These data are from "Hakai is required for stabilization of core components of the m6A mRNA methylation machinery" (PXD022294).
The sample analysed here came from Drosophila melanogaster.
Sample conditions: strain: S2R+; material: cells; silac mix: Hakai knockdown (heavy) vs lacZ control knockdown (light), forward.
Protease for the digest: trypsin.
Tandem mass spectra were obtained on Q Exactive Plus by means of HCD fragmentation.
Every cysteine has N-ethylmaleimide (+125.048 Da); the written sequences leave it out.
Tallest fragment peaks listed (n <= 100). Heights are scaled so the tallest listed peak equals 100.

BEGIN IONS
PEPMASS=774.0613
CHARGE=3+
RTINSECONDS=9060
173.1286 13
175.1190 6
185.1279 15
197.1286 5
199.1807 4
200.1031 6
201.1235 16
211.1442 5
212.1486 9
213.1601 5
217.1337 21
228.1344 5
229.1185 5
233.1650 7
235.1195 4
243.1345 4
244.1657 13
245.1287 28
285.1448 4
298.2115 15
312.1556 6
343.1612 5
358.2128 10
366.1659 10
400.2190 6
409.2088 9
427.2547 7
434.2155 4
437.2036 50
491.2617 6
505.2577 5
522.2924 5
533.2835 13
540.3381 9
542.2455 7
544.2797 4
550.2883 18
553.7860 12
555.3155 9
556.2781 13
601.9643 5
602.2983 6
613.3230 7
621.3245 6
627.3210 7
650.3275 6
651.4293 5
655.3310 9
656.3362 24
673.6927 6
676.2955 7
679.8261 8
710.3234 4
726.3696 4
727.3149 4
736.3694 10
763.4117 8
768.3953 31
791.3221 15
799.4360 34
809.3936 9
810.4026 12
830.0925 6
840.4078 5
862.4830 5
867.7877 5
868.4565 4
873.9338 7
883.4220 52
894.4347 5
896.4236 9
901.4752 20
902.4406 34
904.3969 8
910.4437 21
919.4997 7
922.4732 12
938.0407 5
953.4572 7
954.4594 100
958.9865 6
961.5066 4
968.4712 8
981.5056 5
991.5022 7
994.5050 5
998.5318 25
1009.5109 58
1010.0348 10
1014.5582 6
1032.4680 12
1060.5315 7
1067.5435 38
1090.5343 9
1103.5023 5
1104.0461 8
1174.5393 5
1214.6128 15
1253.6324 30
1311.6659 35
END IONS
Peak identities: 954.4594 [y7]; 1009.5109 [b9]; 883.4220 [y6]; 1067.5435 [y8]; 1311.6659 [y10]; 768.3953 [y5]; 1253.6324 [b11]; 245.1287 [internal PF]; 656.3362 [y10++]; 217.1337 [internal PF-CO]; 910.4437 [b8]; 201.1235 [b2]; 298.2115 [y2]; 1214.6128 [y9]; 185.1279 [y1]; 556.2781 [b5-H2O]; 533.2835 [internal PHAQV]; 173.1286 [a2]; 922.4732 [y15++]; 553.7860 [b10++]; 736.3694 [y18+++]; 358.2128 [internal PFI]; 540.3381 [y4]; 1104.0461 [y18++]; 627.3210 [b11++]; 1060.5315 [y17++]; 427.2547 [y3]; 991.5022 [b9-H2O]; 200.1031 [internal AQ]; 505.2577 [b9++]; 228.1344 [internal QV]; 197.1286 [internal VP]; 434.2155 [internal PHAQ]; 235.1195 [internal PH]; 243.1345 [internal LE]; 544.2797 [internal PFIAD]
Proposed peptide: LSFEPHAQVPFIADCLELR(+10)
Probability correct: 99%
Runners-up: n/a
PTMs: a heavy SILAC label on R19
Elemental formula: C100[13C]6H160N22[15N]4O30S
Calculated monoisotopic mass: 2319.1597 Da
Precursor mass error: +1.0 ppm
Intensity explained: 54%
Neutral mass: 2319.162 Da
Residues the ladder does not order: F3-E4, P5-Q8